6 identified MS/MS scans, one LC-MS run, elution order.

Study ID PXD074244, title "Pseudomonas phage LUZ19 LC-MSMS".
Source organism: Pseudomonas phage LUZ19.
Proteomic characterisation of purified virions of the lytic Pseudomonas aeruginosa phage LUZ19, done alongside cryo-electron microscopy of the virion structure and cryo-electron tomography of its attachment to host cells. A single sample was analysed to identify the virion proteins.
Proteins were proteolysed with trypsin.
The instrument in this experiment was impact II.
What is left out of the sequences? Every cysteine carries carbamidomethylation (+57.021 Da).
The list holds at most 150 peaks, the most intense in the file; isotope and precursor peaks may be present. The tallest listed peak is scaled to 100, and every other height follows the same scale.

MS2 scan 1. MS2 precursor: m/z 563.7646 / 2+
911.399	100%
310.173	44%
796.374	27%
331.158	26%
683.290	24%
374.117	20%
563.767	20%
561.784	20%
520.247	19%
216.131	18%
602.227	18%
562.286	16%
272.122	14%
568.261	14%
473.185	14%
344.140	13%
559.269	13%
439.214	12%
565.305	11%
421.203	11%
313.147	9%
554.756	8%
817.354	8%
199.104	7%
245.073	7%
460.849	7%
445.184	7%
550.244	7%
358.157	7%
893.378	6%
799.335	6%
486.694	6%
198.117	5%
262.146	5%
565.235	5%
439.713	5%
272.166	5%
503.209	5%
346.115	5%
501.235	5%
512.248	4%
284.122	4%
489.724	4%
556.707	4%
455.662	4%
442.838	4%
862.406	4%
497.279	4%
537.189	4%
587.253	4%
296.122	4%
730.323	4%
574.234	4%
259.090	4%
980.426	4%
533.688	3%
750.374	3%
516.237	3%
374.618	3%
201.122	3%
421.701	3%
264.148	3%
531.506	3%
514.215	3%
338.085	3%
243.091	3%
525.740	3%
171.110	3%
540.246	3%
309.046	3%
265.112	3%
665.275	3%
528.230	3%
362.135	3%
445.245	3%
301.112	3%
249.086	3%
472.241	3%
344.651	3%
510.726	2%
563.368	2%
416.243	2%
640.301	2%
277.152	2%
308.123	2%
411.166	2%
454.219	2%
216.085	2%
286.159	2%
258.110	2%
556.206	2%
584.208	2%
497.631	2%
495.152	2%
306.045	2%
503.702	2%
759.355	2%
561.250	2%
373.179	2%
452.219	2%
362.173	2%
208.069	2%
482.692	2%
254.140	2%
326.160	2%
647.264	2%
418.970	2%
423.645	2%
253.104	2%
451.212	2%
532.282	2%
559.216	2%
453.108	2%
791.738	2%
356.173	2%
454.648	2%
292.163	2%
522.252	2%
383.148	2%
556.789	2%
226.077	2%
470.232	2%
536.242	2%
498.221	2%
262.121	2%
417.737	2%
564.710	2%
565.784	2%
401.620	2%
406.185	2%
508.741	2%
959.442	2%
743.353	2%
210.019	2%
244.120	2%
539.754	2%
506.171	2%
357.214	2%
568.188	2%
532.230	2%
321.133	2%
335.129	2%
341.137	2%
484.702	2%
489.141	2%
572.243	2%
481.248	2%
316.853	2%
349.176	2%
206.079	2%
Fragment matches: y2+ (310.17); y3+ (439.21); y4+ (568.26); y5+ (683.29); y6+ (796.37); y7+ (911.40); y8++ (520.25); b2+ (216.13); b3+ (331.16); b5+ (559.27); b7+ (817.35); b8+ (980.43); y2-H2O+ (292.16); y3-H2O+ (421.20); y4-H2O+ (550.24); y5-H2O+ (665.28); y7-H2O+ (893.38); b2-NH3+ (199.10); b3-H2O+ (313.15); b7-H2O+ (799.34); parent-H2O++ (554.76); parent++ (563.77); internal DE (245.07); internal EE (259.09); internal DLD (344.14); internal KDL (357.21); internal LDE (358.16); internal DEE (374.12); internal KDLD (472.24); internal DLDE (473.19)
ID: SKDLDEEYK, 0.99
PTMs: none
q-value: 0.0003

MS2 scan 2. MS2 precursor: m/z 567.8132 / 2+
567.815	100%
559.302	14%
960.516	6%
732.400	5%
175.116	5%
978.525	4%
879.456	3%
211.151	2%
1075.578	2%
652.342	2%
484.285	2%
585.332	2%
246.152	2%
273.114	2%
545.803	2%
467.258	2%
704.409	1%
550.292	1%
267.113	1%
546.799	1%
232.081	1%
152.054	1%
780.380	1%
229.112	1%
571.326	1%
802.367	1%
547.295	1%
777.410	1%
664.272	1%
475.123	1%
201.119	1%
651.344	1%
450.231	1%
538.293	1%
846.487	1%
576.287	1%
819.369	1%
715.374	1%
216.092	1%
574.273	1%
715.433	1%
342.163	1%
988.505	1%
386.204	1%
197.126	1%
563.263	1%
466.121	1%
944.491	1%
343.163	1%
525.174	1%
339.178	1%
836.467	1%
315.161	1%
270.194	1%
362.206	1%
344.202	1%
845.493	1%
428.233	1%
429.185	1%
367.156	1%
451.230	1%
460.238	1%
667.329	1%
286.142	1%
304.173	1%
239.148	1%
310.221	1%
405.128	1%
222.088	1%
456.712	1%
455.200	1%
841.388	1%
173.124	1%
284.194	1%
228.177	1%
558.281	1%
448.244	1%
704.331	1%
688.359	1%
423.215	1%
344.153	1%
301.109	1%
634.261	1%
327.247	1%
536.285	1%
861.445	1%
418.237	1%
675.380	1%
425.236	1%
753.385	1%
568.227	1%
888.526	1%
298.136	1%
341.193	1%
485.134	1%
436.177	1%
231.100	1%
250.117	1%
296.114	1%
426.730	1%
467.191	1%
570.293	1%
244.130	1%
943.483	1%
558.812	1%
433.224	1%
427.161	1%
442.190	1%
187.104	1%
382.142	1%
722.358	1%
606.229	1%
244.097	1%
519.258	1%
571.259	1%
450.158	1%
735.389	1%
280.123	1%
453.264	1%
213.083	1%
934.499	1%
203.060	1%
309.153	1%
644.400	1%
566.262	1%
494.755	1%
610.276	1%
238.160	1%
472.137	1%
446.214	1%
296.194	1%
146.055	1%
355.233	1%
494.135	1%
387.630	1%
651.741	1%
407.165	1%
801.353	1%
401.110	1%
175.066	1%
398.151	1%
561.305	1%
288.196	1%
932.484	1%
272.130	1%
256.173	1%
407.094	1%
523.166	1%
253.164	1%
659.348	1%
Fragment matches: y1+ (175.12); y4+ (550.29); y5+ (651.34); y6+ (780.38); y7+ (879.46); y8+ (978.53); b2+ (256.17); b4+ (484.29); b5+ (585.33); b6+ (732.40); b7+ (845.49); b8+ (960.52); y2-H2O+ (272.13); y2-NH3+ (273.11); y3-NH3+ (386.20); y7-H2O+ (861.45); b2-NH3+ (239.15); b4-NH3+ (467.26); b6-NH3+ (715.37); b8-NH3+ (943.48); a2+ (228.18); a3+ (327.25); a6+ (704.41); parent-H2O++ (558.81); parent-NH3++ (559.30); parent++ (567.82); internal TFI (362.21)
ID: RVVETFIDR, 0.99
PTMs: none
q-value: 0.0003

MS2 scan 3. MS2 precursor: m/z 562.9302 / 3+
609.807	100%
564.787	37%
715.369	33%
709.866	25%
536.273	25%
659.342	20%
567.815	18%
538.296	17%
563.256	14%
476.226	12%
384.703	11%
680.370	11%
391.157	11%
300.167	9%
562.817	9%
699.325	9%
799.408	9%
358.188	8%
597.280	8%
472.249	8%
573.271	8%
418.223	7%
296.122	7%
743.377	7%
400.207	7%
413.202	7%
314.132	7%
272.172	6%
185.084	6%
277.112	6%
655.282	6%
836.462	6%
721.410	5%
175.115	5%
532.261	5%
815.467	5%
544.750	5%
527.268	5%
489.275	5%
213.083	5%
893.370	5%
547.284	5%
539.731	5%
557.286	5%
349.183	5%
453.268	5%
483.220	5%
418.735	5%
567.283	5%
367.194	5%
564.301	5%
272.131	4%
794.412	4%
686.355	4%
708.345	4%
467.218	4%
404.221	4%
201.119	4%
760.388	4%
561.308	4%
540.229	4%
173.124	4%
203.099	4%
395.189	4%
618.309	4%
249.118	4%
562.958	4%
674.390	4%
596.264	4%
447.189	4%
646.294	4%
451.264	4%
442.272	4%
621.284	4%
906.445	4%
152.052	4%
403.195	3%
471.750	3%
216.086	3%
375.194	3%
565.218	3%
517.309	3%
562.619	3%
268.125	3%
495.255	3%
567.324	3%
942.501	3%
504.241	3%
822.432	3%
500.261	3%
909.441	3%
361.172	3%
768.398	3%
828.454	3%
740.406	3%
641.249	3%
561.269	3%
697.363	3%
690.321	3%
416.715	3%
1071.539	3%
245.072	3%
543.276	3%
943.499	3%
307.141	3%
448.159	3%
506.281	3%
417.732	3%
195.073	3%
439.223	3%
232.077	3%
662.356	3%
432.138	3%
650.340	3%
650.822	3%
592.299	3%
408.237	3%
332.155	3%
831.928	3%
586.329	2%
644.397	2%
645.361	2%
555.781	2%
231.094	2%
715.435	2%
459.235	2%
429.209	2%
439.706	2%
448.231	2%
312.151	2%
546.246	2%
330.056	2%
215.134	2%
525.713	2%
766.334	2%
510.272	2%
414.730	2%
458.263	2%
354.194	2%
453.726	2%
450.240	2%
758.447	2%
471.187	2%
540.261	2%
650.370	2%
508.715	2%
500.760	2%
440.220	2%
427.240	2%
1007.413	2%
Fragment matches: y1+ (175.12); y3+ (451.26); y4+ (538.30); y6+ (680.37); y7+ (794.41); y8+ (909.44); b2+ (272.13); b4+ (476.23); b8+ (893.37); b8++ (447.19); b9+ (1007.41); b10++ (539.73); y5-NH3+ (592.30); y6-H2O+ (662.36); y11-H2O++ (597.28); y13-H2O++ (699.33); b6-H2O+ (646.29); a4+ (448.23); b10++ iso1 (540.23)
ID: RDGFSTNDNAASYLR, 0.90
PTMs: none
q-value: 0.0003

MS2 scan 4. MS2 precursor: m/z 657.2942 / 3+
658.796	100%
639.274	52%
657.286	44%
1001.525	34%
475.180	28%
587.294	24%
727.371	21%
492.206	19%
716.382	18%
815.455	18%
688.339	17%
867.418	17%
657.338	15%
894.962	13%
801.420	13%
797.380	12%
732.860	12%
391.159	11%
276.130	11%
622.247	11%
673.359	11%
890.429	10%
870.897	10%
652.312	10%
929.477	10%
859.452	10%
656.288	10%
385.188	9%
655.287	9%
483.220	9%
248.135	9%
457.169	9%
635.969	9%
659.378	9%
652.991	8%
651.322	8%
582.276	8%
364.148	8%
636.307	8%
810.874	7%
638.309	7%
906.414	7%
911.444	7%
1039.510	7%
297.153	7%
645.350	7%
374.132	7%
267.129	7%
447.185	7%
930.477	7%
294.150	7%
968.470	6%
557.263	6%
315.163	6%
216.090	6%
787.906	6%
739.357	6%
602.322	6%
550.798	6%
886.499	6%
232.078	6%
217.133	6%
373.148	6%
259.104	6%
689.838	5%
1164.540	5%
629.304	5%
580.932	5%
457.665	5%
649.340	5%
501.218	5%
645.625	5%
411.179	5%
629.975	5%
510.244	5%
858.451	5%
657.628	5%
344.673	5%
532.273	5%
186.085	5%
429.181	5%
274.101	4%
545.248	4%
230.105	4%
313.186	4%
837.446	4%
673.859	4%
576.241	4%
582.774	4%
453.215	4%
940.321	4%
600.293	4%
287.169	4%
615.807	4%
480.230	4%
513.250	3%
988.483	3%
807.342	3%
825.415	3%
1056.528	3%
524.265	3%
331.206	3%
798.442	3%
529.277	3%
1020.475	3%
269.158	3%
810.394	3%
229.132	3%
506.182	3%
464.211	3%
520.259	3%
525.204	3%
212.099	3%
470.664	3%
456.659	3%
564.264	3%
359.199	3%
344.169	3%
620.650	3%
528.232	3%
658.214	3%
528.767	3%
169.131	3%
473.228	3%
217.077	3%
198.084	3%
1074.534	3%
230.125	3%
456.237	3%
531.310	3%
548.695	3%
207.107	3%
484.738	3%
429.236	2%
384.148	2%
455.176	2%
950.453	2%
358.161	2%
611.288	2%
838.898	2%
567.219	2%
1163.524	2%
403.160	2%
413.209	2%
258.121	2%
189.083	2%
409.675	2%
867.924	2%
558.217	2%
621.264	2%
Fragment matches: y3+ (331.21); y7+ (825.42); y7++ (413.21); y8+ (988.48); y10++ (615.81); y11++ (651.32); y12++ (732.86); y13++ (797.38); y14++ (870.90); y14+++ (580.93); y15++ (906.41); b5+ (506.18); y14-CH4SO++ (838.90); b3-H2O+ (212.10); parent-CH4SO+++ (635.97); parent-CH4SO+++ iso1 (636.31)
ID: GTAM[Oxidation]EYAELYHEIDGVR, 0.90
PTMs: oxidation on M4
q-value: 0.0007

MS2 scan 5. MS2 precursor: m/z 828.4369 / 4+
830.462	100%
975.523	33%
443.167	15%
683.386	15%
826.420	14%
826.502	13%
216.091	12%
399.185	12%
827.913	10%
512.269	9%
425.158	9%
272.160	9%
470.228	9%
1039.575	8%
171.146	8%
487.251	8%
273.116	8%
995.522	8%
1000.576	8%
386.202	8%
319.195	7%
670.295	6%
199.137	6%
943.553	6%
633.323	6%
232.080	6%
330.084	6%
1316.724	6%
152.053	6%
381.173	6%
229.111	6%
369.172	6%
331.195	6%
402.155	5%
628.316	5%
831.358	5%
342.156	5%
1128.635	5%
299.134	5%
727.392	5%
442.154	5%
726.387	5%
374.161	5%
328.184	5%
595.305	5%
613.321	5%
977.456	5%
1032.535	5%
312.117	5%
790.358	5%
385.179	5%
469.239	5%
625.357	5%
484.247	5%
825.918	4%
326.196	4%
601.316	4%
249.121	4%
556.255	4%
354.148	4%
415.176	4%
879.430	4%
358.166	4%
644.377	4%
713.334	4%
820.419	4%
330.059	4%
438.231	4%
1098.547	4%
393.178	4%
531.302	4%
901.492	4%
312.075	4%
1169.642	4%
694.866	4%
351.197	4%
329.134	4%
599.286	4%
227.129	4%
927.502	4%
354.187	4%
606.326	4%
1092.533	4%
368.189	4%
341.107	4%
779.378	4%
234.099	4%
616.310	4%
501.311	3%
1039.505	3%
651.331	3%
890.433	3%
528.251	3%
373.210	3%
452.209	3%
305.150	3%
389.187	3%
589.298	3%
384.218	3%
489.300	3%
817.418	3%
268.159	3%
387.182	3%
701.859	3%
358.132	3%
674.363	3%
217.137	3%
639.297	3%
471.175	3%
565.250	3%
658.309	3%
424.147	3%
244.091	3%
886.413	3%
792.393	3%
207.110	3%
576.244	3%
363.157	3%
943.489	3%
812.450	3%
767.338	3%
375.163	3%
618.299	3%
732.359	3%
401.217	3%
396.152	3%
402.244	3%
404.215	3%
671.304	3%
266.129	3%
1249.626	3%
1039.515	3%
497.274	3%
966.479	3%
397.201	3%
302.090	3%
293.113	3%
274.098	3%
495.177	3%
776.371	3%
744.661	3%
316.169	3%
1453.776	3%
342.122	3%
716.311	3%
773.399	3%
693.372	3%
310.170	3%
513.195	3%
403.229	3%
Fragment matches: y3+ (402.24); y4+ (501.31); y7+ (830.46); y8+ (943.55); y9+ (1000.58); y10+ (1128.64); y12+ (1316.72); y13+ (1453.78); y13++ (727.39); y15++ (812.45); y19++ (975.52); y20++ (1039.58); y20+++ (693.37); y22++ (1169.64); y30+++ (995.52); b4+ (384.22); b3-NH3+ (310.17); b7-H2O+ (639.30); b22-H2O++ (1032.54); a2+ (171.15); internal QGGD (358.13); internal SSAF (393.18); internal PGTAGI (497.27)
ID: VVQGGDTASSAFLKPGTAGIHSTQGLDTLVQVR, 0.90
PTMs: none
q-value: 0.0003

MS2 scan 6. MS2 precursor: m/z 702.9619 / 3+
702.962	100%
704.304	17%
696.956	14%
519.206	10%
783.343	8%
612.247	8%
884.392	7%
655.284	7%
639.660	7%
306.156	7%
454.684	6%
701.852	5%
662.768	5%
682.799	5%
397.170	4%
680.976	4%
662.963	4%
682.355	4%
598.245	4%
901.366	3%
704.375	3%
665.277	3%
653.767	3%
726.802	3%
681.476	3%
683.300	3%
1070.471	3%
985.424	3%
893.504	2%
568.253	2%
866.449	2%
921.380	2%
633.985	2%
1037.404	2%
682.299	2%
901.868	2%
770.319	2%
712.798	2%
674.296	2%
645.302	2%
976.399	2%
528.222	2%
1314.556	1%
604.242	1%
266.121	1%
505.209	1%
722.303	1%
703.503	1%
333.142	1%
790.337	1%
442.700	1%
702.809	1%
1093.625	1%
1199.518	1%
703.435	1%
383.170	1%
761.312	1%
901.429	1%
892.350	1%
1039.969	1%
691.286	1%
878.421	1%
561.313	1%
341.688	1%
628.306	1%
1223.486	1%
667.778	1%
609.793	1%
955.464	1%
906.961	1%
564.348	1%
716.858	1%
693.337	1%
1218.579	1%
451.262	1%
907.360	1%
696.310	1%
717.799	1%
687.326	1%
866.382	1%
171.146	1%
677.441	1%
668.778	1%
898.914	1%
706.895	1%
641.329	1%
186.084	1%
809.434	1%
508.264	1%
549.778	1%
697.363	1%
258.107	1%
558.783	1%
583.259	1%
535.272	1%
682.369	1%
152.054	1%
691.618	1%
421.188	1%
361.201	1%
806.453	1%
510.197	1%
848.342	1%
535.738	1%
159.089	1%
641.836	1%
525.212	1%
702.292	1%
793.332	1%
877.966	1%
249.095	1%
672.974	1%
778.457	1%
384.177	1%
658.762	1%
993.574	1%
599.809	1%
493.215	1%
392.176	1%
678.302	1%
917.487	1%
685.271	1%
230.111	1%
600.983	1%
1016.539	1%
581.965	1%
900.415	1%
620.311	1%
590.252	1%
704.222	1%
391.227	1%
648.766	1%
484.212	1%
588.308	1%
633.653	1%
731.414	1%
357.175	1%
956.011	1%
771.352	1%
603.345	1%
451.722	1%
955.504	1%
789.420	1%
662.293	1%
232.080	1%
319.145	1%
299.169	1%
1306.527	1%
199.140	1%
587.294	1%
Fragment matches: y2+ (306.16); y3+ (421.19); y4+ (568.25); y5+ (655.28); y6+ (783.34); y6++ (392.18); y7+ (884.39); y7++ (442.70); y8+ (1070.47); y8++ (535.74); y9+ (1199.52); y10+ (1314.56); y12++ (790.34); y14++ (921.38); y15++ (985.42); b2+ (266.12); b4+ (528.22); b5+ (665.28); b5++ (333.14); b6+ (793.33); b6++ (397.17); b7++ (454.68); b8+ (1037.40); b8++ (519.21); b9+ (1223.49); b9++ (612.25); b10++ (662.77); b11++ (726.80); b12++ (770.32); b14++ (901.37); y5-H2O++ (319.15); y6-H2O++ (383.17); y7-H2O+ (866.38); y10-H2O++ (648.77); y11-H2O++ (712.80); y15-H2O++ (976.40); b2-NH3+ (249.10); b8-H2O++ (510.20); b10-H2O+ (1306.53); b10-H2O++ (653.77); b11-H2O++ (717.80); b12-H2O++ (761.31); b14-H2O++ (892.35); parent-H2O+++ (696.96); parent+++ (702.96); internal TQ (230.11); W immonium (159.09); b14++ iso1 (901.87)
ID: HQFDHQDEWTQSFDMR, 0.99
PTMs: none
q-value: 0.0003